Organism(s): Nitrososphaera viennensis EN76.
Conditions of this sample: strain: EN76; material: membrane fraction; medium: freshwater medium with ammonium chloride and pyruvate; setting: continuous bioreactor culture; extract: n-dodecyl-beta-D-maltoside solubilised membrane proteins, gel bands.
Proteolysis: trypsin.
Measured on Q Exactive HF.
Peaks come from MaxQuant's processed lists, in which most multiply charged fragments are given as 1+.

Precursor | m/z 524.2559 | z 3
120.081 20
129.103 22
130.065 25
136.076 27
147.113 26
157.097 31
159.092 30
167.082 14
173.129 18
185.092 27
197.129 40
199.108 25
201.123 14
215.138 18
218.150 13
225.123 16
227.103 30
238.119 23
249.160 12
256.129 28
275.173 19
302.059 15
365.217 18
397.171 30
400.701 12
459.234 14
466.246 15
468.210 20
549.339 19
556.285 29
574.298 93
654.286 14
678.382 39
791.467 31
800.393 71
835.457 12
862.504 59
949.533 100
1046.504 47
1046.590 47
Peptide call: EIDGAWVPEPW(+15.99)GAK, speculative or EIDGAWVPEP(+15.99)WGAK, speculative
Identified fragments under the best match:
129.103: y1-H2O
147.113: y1
159.092: imm W
201.123: y2-NH3
215.138: a2
218.150: y2
225.123: b2-H2O
275.173: y3
397.171: b4-H2O
400.701: y7^2
459.234: y4-H2O
468.210: b5-H2O
574.298: y5
654.286: b6-H2O
800.393: y7